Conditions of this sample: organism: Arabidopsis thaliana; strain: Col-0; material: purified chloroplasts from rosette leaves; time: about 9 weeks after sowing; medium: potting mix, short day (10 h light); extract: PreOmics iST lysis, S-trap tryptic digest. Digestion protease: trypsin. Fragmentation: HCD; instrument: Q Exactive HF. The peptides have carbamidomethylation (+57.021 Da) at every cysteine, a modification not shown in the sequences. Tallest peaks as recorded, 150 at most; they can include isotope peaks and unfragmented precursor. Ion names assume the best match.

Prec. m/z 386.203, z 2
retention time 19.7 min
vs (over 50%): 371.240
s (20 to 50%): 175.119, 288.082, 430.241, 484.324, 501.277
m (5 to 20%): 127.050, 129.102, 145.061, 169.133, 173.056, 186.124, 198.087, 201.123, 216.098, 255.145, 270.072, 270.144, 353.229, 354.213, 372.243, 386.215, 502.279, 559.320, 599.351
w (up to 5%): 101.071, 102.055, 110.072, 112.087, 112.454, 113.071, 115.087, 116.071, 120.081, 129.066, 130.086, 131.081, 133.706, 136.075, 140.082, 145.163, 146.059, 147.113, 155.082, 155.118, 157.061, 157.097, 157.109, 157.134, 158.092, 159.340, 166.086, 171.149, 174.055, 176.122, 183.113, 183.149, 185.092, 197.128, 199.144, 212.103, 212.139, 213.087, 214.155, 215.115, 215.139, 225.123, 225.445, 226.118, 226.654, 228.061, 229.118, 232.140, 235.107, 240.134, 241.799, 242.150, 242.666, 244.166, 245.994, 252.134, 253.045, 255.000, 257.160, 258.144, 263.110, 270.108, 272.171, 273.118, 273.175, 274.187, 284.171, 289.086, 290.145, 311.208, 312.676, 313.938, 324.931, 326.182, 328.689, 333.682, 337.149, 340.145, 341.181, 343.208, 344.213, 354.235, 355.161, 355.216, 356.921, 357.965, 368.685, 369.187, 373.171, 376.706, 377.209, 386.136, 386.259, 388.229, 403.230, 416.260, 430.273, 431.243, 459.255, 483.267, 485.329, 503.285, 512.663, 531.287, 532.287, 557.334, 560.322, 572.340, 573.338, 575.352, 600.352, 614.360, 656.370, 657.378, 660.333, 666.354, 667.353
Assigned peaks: {"175.12": "y1", "274.19": "y2", "371.24": "y3", "484.32": "y4", "242.67": "y4(2+)", "599.35": "y5", "656.37": "y6", "328.69": "y6(2+)", "173.06": "b2", "288.08": "b3", "157.11": "y1-H2O", "158.09": "y1-NH3", "257.16": "y2-NH3", "353.23": "y3-H2O", "354.21": "y3-NH3", "270.07": "b3-H2O", "145.06": "a2", "169.13": "PV-CO internal", "197.13": "PV internal", "201.12": "DI-CO internal", "229.12": "DI internal", "112.09": "imm R-NH3", "176.12": "y1 13C", "289.09": "b3 13C", "354.24": "y3-H2O 13C", "355.22": "y3-NH3 13C", "372.24": "y3 13C", "485.33": "y4 13C", "600.35": "y5 13C", "657.38": "y6 13C"}
Candidates:
1) DGDIPVR, probability 99%
Elemental formula: C32H54N10O12 | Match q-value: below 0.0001 | Precursor neutral mass: 770.391 Da | Order not shown by the fragments: none